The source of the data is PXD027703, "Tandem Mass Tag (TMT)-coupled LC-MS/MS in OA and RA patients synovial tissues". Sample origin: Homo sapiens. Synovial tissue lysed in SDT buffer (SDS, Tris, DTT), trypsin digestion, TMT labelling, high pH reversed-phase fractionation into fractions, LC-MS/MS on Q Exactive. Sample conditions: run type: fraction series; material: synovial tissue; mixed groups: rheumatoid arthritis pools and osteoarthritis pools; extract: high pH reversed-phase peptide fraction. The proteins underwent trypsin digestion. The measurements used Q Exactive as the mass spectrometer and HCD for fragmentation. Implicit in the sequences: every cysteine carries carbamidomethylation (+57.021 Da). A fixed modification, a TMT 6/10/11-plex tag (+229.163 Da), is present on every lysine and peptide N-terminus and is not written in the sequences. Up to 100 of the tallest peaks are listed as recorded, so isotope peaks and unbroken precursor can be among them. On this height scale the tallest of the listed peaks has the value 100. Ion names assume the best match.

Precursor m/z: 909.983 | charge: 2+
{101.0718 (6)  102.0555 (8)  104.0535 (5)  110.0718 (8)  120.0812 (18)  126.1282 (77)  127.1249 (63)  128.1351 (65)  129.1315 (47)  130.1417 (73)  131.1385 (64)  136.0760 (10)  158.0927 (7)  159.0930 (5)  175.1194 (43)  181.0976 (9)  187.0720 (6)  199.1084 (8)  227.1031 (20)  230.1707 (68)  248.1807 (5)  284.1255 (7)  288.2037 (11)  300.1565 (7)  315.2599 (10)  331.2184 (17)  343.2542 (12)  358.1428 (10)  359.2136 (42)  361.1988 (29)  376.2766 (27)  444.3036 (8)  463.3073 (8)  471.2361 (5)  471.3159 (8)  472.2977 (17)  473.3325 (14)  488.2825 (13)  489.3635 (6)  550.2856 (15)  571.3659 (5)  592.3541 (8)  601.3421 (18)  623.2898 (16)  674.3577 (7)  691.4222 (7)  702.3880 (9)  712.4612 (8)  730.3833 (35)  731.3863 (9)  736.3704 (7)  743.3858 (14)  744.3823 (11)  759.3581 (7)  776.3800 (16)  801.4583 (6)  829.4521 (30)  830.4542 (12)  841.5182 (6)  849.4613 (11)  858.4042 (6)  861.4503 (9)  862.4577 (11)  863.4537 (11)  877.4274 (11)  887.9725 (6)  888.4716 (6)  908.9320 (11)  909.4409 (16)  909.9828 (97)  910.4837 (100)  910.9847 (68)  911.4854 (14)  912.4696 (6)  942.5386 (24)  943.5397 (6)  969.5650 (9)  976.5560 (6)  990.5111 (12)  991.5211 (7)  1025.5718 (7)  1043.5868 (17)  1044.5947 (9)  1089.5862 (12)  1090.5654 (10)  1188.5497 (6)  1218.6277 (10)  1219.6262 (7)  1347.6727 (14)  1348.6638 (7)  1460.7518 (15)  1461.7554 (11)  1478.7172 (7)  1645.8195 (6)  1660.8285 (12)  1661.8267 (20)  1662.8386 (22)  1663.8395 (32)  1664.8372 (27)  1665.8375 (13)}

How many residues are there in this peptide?
13 residues.

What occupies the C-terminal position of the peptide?
Arginine, written R.

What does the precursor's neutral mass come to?
The calculation (m/z − 1.00728) × 2 returns 1817.951 Da.

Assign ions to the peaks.
175.1194: y1 +R, 550.2856: y4 +MLM, 776.3800: y6 +PE, 877.4274: y7 +T, 990.5111: y8 +L, 1089.5862: y9 +V, 1218.6277: y10 +E, 1347.6727: y11 +E, 1460.7518: y12 +I, 359.2136: b1 +E, 472.2977: b2 +I, 601.3421: b3 +E, 730.3833: b4 +E, 829.4521: b5 +V, 942.5386: b6 +L, 1043.5868: b7 +T, 158.0927: y1-NH3, 759.3581: y6-NH3, 1025.5718: b7-H2O, 331.2184: a1, 444.3036: a2, 702.3880: a4, 801.4583: a5, 909.9828: precursor 2+, 358.1428: int PEM, 102.0555: imm E, 104.0535: imm M, 230.1707: whole tag, 126.1282: reporter, 127.1249: reporter, 128.1351: reporter, 129.1315: reporter, 130.1417: reporter, 131.1385: reporter, 731.3863: b4 M+1, 830.4542: b5 M+1, 910.4837: precursor 2+ M+1, 910.9847: precursor 2+ M+2, 911.4854: precursor 2+ M+3, 943.5397: b6 M+1, 991.5211: y8 M+1, 1044.5947: b7 M+1, 1219.6262: y10 M+1, 1461.7554: y12 M+1

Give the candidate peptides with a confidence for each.
#1 EIEEVLTPEMLMR (confidence 0.99)

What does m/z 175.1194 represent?
The peak at m/z 175.1194 belongs to y1, i.e. the last residue (R), charge 1+.

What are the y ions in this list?
y1, y4, y6, y7, y8, y9, y10, y11 and y12.